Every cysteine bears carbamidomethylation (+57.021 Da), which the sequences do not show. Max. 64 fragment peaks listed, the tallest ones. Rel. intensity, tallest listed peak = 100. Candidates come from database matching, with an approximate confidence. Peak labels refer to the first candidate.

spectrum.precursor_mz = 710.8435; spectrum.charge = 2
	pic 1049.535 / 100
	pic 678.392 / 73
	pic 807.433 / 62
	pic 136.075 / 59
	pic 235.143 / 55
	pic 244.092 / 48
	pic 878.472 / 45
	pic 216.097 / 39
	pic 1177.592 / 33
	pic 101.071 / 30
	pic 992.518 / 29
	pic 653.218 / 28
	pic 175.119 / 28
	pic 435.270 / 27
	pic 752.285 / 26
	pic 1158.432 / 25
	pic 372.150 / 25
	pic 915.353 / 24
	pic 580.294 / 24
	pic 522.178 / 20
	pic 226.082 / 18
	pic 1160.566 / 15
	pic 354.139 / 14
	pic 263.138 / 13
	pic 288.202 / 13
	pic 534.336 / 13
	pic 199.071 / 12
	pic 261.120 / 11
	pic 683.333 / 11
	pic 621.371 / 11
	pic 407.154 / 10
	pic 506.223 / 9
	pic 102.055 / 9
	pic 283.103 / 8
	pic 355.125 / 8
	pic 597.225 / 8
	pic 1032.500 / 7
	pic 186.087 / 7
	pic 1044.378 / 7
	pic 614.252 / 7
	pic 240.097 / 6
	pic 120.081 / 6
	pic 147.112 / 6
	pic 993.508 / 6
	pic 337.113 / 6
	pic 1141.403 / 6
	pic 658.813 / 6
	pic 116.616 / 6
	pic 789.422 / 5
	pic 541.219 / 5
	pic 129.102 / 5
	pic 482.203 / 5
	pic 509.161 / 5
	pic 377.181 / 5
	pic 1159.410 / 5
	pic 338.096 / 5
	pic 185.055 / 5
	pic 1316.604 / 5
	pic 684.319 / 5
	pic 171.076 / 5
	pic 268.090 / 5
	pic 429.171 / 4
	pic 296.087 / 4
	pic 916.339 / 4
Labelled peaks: y1 +R (175.119), y2 +L (288.202), y3 +F (435.270), y4 +V (534.336), y5 +S (621.371), y6 +G (678.392), y7 +E (807.433), y8 +A (878.472), y9 +N (992.518), y10 +G (1049.535), y11 +Q (1177.592), b2 +NE (244.092), b3 +Q (372.150), b4 +G (429.171), b6 +NA (614.252), y7-H2O (789.422), y10-NH3 (1032.500), y11-NH3 (1160.566), y11-H2O^2 (580.294), b2-H2O (226.082), b3-H2O (354.139), b3-NH3 (355.125), b6-NH3 (597.225), a2 (216.097), internal-QG (186.087), Imm-Q (101.071), Imm-E (102.055), Imm-F (120.081)
Assignment: NEQGNAEGSVFLR 99%
PTMs: none
Molecular formula: C59H93N19O22
Calculated monoisotopic mass: 1419.6743 Da
Matched intensity: 62%
Bond coverage: 11 of 12
Precursor neutral mass: 1419.672 Da

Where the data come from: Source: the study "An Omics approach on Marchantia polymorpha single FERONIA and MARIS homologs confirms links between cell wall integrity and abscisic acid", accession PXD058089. In terms of species, the sample is from Marchantia polymorpha. Protein cleavage by trypsin. Tandem mass spectra were obtained on Q Exactive Plus by means of HCD fragmentation.